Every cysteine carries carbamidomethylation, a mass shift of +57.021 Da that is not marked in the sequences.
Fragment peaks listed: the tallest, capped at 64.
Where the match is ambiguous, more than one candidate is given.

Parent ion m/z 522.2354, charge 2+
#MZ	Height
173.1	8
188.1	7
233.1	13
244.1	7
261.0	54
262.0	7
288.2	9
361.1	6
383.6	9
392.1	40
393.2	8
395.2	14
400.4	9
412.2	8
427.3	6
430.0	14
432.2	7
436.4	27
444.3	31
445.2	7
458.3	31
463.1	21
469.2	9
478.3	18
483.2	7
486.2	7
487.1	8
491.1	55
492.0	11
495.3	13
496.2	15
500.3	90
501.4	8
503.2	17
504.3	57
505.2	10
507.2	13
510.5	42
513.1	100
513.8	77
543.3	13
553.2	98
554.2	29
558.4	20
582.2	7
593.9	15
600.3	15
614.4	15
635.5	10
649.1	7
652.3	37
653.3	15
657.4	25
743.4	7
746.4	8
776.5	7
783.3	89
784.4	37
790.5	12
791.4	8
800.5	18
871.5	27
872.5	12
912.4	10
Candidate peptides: {"MEMVGTGYR": 0.99}
Modifications: none
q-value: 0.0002
Observed mass: 1042.456 Da
Order not fixed by the main ion series: G7-R9
Assignments:
a2: 233.1
b2: 261.0
b3 or y7²⁺: 392.1
y3: 395.2
a4: 463.1
b4: 491.1
b4 M+1: 492.0
y4: 496.2
precursor-H2O²⁺: 513.1
y5: 553.2
y5 M+1: 554.2
b6: 649.1
y6: 652.3
y6 M+1: 653.3
y7: 783.3
y7 M+1: 784.4
y8: 912.4

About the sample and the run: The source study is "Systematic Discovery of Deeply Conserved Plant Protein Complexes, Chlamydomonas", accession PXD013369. Origin (species): Chlamydomonas reinhardtii. Conditions of this sample: run type: fraction series; strain: UTEX 2337 (cell wall-less); material: whole cells; extract: nuclear extract (CelLytic PN kit); method: size exclusion fractionation (BioSep-SEC-s4000), Orbitrap Fusion; fraction: 14. Enzyme: trypsin. MS2 resolution: low (0.5 m/z tolerance).